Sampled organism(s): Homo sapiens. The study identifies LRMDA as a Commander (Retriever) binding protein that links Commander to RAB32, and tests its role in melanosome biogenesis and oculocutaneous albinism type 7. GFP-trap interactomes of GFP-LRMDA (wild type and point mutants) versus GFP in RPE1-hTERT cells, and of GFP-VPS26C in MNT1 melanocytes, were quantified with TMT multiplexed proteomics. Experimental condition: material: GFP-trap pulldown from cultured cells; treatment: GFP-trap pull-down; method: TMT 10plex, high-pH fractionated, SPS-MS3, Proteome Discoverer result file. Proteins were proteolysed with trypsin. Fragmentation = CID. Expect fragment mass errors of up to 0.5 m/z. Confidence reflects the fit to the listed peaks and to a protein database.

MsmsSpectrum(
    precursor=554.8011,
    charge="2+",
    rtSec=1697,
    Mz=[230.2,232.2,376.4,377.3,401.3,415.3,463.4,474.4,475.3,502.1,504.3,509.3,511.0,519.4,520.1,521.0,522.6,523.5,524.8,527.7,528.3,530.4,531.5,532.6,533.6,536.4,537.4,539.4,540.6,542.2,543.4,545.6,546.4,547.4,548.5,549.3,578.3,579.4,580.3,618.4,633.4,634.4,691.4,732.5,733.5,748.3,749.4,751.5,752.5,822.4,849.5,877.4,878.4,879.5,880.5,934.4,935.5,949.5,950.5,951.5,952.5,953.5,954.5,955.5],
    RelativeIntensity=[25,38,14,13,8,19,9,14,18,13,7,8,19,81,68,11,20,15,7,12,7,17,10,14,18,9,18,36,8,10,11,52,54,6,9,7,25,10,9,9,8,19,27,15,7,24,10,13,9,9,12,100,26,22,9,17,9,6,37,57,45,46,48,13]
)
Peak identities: 232.2 [y2+], 415.3 [b3+], 545.6 [prec-H2O++], 578.3 [b4+], 579.4 [b4+ iso1], 691.4 [b5+], 748.3 [b6+ or y7-NH3+], 822.4 [y8+], 877.4 [b7+], 878.4 [b7+ iso1], 934.4 [b8+], 935.5 [b8+ iso1]
ID: (+229.16)-GGAYIGEGR
Reliability: 0.98
Precursor mass error: +0.1 ppm
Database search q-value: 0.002
Species: Homo sapiens
Residues whose order the peaks leave open: G2-A3, G6-E7